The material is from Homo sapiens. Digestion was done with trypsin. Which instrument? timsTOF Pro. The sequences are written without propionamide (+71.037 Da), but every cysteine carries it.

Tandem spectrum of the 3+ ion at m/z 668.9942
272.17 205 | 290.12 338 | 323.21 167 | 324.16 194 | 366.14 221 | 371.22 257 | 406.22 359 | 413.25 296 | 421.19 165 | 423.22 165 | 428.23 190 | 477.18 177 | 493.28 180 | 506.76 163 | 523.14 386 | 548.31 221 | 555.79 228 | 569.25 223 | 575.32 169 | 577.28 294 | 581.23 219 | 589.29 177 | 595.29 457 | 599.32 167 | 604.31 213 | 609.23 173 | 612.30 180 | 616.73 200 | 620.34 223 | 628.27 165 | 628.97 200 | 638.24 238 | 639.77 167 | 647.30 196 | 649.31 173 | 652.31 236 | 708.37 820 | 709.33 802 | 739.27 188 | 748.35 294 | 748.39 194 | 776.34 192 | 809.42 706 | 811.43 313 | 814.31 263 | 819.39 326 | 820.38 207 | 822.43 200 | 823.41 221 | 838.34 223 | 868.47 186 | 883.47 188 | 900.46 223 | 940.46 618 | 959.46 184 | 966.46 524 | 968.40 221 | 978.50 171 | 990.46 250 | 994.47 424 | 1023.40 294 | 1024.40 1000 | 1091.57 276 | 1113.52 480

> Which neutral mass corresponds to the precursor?
2003.961 Da, obtained as 3 × (m/z − 1.00728).

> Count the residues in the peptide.
Length: 17 residues.

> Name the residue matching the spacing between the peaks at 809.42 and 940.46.
Observed difference: 131.04. Matching residue: methionine (M). Residue mass: 131.04.

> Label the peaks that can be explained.
y4 = 595.29, y5 = 708.37, y6 = 809.42, y7 = 940.46, b5 = 652.31, b6 = 709.33, b7 = 822.43, b9 = 994.47, b12 2+ = 649.31, y4-H2O = 577.28

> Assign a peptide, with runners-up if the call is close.
KFCTTGIDGAMTIWDFK, 0.99

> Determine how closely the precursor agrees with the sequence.
Referenced to the computed m/z of 668.9901, the error is +6.1 ppm.